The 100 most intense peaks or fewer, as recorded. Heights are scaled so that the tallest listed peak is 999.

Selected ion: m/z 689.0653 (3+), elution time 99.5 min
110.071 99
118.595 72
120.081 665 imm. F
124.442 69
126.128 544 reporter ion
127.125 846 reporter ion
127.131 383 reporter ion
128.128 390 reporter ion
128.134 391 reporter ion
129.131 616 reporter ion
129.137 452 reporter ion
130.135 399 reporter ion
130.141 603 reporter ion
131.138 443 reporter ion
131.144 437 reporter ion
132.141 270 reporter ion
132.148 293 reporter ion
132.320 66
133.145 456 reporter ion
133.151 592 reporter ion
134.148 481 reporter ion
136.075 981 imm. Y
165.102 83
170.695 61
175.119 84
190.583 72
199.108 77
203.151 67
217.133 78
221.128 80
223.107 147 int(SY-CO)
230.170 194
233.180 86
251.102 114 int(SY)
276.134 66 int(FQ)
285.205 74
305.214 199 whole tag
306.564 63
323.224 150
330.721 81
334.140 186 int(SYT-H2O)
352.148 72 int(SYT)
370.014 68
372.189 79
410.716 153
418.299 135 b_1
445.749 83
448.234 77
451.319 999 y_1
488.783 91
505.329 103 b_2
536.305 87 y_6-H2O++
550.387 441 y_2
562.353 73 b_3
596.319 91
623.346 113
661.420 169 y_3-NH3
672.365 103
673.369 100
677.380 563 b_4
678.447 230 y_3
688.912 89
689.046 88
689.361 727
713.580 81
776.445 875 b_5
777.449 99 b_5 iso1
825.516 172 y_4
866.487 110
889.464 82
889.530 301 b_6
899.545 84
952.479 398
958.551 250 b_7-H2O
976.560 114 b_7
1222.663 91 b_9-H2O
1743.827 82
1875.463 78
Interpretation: (tmtpro)-LSGN(deam)VLSYTFQVK(tmtpro)
Certainty: 99%
Mods: a TMTpro tag on the N-terminus, deamidation on N4 and a TMTpro tag on K13 | Intensity explained: 77% | Cleavages seen: 11 of 12 | Protein match: Complement component C7 (C7, P10643) | Residues: 179-191 | Protein's organism: Homo sapiens

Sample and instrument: Derived from Homo sapiens. Cleavage enzyme: trypsin. Acquisition details: instrument Orbitrap Exploris 480, fragmentation HCD.